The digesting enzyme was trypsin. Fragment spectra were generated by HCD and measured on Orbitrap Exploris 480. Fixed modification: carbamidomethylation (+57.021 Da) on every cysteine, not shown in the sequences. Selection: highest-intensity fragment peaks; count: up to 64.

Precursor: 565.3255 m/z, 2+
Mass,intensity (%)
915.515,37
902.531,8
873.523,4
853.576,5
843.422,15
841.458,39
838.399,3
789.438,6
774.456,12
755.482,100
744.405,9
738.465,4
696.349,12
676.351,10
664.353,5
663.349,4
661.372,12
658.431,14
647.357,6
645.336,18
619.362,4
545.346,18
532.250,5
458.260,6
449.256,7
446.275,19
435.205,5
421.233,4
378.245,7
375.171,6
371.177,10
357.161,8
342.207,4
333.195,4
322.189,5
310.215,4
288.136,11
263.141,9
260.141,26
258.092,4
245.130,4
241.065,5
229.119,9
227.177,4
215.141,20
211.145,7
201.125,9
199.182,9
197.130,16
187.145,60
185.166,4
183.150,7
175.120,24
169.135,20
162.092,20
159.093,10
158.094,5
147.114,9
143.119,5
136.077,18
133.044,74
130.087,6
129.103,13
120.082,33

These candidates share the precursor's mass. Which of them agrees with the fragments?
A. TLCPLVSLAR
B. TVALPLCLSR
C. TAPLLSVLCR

Option A, TLCPLVSLAR. Number of matched b and y ions: 10 for A, 2 for B and 1 for C.

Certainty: 0.99
Peak annotations:
immonium C(cam): 133.04
y1-NH3: 158.09
y1: 175.12
int. PL-CO: 183.15
a2: 187.15
b2-H2O: 197.13
int. SL: 201.13
int. PL: 211.15
b2: 215.14
int. CP: 258.09
int. PLV: 310.22
b3-H2O: 357.16
int. LCP: 371.18
b3: 375.17
y7 2+: 378.25
y4: 446.28
y8-H2O 2+: 449.26
y8 2+: 458.26
y5: 545.35
y6: 658.43
y7: 755.48
y8: 915.52